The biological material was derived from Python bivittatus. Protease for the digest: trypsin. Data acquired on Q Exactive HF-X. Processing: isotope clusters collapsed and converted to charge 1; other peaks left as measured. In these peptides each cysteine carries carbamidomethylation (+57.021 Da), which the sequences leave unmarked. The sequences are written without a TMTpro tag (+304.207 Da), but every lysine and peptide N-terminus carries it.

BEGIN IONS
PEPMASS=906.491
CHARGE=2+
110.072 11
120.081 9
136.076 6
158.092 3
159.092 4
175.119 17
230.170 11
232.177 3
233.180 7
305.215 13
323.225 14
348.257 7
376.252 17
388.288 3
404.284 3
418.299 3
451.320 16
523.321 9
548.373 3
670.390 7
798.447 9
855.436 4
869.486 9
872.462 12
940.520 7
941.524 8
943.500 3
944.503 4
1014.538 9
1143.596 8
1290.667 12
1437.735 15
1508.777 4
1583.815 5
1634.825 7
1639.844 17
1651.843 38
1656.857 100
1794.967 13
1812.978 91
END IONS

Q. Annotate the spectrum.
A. {"175.119": "y1 +R", "872.462": "y7", "943.500": "y8 +A", "1014.538": "y9 +A", "376.252": "b1 +A", "523.321": "b2 +F", "670.390": "b3 +F", "798.447": "b4 +Q", "869.486": "b5 +A", "940.520": "b6 +A", "158.092": "y1-NH3", "855.436": "y7-NH3", "348.257": "a1", "120.081": "F immonium", "159.092": "W immonium", "305.215": "whole tag", "941.524": "b6 iso1"}

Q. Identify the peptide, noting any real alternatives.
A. AFFQAAPLATWER (very high)

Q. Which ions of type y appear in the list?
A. y1, y7, y8 and y9.

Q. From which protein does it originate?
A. Heat shock protein 30C-like (LOC103057799, A0A9F2RCM6), residues 65 to 77.

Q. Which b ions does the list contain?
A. b1, b2, b3, b4, b5 and b6.